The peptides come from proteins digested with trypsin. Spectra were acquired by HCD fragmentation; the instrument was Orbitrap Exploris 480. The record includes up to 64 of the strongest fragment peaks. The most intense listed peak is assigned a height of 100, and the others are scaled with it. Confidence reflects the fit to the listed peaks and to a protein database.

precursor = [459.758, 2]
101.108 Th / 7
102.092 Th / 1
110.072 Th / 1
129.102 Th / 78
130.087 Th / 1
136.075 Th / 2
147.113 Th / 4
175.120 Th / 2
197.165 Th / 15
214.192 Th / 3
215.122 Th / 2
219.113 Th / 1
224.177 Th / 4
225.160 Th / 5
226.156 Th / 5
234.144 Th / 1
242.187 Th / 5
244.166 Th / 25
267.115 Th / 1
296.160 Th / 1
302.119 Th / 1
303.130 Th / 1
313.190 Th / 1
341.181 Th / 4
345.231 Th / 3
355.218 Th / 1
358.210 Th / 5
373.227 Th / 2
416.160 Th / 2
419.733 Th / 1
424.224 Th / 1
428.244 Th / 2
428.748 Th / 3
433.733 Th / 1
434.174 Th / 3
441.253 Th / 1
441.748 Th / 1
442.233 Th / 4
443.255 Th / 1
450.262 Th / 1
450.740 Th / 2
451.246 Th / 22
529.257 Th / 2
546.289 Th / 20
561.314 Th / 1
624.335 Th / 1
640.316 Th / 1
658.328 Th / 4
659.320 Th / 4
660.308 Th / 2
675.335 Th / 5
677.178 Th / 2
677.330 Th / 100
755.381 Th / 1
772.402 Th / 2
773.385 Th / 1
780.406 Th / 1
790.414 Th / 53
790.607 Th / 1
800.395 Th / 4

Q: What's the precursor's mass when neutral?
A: Neutral mass = 2 × (m/z − 1.00728) = 917.501 Da.

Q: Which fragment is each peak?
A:
- 147.113: y1
- 244.166: y2
- 358.210: y3
- 546.289: y5
- 677.330: y6
- 790.414: y7
- 242.187: b2
- 373.227: b3
- 772.402: b7
- 129.102: y1-H2O
- 130.087: y1-NH3
- 226.156: y2-H2O
- 341.181: y3-NH3
- 442.233: y4-NH3
- 659.320: y6-H2O
- 660.308: y6-NH3
- 773.385: y7-NH3
- 224.177: b2-H2O
- 225.160: b2-NH3
- 355.218: b3-H2O
- 658.328: b6-NH3
- 755.381: b7-NH3
- 101.108: a1
- 214.192: a2
- 345.231: a3
- 451.246: p-NH3++
- 303.130: int STN
- 434.174: int MSTN

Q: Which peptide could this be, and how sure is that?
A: KIMSTNPK (high, 99%)

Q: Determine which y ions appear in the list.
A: y1, y2, y3, y5, y6 and y7.